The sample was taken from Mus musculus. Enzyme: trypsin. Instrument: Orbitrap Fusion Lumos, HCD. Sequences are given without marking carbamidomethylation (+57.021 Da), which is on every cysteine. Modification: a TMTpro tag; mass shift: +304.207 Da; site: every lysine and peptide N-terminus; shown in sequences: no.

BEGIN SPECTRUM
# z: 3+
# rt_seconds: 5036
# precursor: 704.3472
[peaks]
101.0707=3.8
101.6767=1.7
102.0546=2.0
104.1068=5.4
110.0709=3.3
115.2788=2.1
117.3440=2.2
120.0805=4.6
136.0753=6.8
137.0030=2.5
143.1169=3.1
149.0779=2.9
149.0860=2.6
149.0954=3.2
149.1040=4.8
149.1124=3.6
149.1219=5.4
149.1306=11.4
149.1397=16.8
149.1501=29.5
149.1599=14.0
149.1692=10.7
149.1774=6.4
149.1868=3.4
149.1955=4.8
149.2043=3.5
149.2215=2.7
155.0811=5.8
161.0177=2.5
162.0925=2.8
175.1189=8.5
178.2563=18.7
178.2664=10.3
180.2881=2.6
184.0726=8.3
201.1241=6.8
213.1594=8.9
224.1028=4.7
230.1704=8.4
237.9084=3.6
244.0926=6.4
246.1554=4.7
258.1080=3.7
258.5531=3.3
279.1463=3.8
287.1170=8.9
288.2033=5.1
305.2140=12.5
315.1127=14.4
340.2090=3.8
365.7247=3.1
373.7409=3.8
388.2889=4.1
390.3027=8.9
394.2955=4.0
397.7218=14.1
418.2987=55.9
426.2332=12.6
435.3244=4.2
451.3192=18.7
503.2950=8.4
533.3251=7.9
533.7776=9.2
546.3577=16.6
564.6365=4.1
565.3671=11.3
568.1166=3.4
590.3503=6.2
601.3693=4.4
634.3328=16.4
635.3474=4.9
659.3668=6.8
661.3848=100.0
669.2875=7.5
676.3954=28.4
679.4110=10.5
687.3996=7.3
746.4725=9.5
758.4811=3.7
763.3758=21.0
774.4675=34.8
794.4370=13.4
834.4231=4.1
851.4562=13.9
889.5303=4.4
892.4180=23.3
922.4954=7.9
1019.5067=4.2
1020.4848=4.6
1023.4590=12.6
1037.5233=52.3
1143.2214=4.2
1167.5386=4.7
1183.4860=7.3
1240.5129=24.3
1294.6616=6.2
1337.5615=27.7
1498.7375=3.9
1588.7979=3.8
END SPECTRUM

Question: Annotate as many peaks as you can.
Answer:
* 101.07 = immonium Q
* 102.05 = immonium E
* 175.12 = y1
* 288.20 = y2
* 305.21 = intact tag
* 315.11 = internal PGC
* 390.30 = a1
* 418.30 = b1
* 503.30 = y4
* 546.36 = b2
* 634.33 = y5
* 661.38 = b3
* 669.29 = y11(2+)
* 746.47 = a4
* 763.38 = y6
* 774.47 = b4
* 892.42 = y7
* 1023.46 = y8
* 1183.49 = y9
* 1240.51 = y10
* 1337.56 = y11

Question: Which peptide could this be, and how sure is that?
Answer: LQDIPGCMEEMTNLR
Est. probability: 0.99

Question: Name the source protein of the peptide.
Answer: Leucine-rich repeat-containing protein 39 (Lrrc39, Q8BGI7), residues 257 to 271.

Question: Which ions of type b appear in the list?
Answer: b1, b2, b3 and b4.